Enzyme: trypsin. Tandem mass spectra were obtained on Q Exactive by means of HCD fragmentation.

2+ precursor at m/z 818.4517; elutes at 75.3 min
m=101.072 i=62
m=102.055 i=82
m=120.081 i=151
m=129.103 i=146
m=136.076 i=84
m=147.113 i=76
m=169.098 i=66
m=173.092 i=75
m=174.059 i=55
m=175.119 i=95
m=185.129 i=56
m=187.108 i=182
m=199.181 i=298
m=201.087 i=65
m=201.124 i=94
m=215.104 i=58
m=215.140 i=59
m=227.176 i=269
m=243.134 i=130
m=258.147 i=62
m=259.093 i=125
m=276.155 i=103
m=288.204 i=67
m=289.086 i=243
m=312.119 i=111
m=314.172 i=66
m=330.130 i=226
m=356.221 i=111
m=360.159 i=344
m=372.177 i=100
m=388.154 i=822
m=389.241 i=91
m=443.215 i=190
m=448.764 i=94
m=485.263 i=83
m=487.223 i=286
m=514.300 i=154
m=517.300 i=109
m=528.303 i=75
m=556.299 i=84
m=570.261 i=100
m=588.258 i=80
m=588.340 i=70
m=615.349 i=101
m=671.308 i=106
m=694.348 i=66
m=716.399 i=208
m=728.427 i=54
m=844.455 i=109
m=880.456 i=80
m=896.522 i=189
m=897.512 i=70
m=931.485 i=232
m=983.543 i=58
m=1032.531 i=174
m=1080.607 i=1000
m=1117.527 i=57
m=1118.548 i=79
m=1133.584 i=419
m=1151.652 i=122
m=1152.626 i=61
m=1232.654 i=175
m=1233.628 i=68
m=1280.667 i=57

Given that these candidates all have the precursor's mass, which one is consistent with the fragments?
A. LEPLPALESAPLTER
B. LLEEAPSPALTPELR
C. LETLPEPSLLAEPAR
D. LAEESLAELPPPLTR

Best fit: B
Matched ions (b and y): 3 for A, 14 for B, 2 for C and 4 for D.

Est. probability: 99%
Peak labels: 102.06 imm(E), 175.12 y1, 199.18 a2, 227.18 b2, 288.20 y2, 312.12 int. EEA-H2O, 330.13 int. EEA, 356.22 b3, 372.18 int. LEE, 443.22 int. LEEA, 448.76 y8^2, 485.26 b4, 514.30 y4, 528.30 a5, 556.30 b5, 615.35 y5, 728.43 y6, 896.52 y8, 983.54 y9, 1080.61 y10, 1151.65 y11